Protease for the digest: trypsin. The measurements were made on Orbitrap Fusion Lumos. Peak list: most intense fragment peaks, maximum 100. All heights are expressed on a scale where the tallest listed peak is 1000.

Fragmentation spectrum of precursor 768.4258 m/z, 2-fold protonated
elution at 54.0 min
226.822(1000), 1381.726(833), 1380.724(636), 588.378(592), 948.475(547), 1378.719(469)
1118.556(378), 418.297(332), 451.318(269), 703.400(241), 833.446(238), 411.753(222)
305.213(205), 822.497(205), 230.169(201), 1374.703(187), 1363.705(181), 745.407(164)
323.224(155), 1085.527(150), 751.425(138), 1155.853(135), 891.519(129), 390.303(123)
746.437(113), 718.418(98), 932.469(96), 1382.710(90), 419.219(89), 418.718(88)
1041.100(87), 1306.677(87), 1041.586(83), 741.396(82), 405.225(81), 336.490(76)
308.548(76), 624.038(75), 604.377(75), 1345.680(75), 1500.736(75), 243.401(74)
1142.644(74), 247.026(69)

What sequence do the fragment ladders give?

The precursor m/z of 768.4258 at charge 2+ translates to a neutral mass of 1534.837 Da.

The y ions, taken from the C-terminus, build up from water plus a proton (19.018):
y1 451.318: +432.300 = K(+304.21)
y2 588.378: +137.060 = H
y3 703.400: +115.022 = D
y5 932.469: +229.069 = a gap, perhaps D + N
y6 1118.556: +186.087 = W
From the last y ion to the intact peptide (MH+): 417.29 = L/I with the terminal +304.21

b ions in order from the N-terminus, measured from a proton (1.007):
b1 418.297: +417.290 = L/I with the terminal +304.21
b2 604.377: +186.080 = W
b3 718.418: +114.041 = N
b4 833.446: +115.028 = D
b5 948.475: +115.029 = D
b6 1085.527: +137.052 = H
Beyond the last b ion, up to the whole peptide (MH+, less water): 432.31 = K(+304.21)

The peptide matched here is [TMTpro]-LWNDDHK[TMTpro]; its mass is calculated as 1534.839 Da. Telling L from I takes more than these masses.

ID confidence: confident, 99%
Fragment assignments:
305.213 whole tag
390.303 a1+
418.297 b1+
451.318 y1+
588.378 y2+
604.377 b2+
703.400 y3+
718.418 b3+
833.446 b4+
932.469 y5+
948.475 b5+
1085.527 b6+
1118.556 y6+